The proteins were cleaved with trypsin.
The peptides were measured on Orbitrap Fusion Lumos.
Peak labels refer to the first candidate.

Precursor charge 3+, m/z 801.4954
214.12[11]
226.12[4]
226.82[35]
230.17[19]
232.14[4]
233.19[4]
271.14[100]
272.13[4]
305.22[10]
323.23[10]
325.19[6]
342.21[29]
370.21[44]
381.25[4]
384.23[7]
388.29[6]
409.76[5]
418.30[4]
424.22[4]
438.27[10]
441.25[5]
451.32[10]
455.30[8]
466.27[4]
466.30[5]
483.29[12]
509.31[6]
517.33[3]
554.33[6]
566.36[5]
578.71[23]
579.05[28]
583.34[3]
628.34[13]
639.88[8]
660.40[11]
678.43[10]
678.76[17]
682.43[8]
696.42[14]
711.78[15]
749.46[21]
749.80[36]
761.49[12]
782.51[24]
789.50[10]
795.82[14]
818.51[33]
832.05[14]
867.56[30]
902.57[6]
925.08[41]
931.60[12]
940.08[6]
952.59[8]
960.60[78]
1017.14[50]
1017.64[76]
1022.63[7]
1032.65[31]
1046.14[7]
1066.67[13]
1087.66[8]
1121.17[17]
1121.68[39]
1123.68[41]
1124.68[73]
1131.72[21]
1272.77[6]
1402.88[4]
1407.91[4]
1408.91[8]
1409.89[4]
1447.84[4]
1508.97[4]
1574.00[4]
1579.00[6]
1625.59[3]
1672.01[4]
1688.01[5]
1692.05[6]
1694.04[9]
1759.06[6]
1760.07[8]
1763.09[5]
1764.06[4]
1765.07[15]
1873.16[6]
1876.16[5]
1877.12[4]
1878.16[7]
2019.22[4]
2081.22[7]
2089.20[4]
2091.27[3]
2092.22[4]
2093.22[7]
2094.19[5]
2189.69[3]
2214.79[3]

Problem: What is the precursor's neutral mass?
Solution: (m/z − 1.00728) × 3 = 2401.464 Da.

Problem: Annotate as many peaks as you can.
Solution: 271.14 (b3), 960.60 (y13^2), 1017.64 (y14^2 M+1), 1017.14 (y14^2), 370.21 (b4), 925.08 (y12^2), 749.80 (y16^3 M+1), 818.51 (y5), 1032.65 (y7), 867.56 (y11^2), 342.21 (a4), 782.51 (y9^2), 749.46 (y16^3), 1131.72 (y8), 832.05 (y10^2), 795.82 (prec-17^3), 1066.67 (y15^2), 931.60 (y6), 761.49 (y4), 483.29 (b5), 214.12 (internal-VN), 305.22 (intact tag), 455.30 (a5), 554.33 (b6), 566.36 (y8^2), 466.30 (y6^2), 409.76 (y5^2), 466.27 (b5-17), 381.25 (y4^2), 232.14 (y2)

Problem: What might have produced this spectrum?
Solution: GVNVLADAVK[TMTpro]VTLGPK[TMTpro]GR
Estimated probability: 0.99
Next best: none close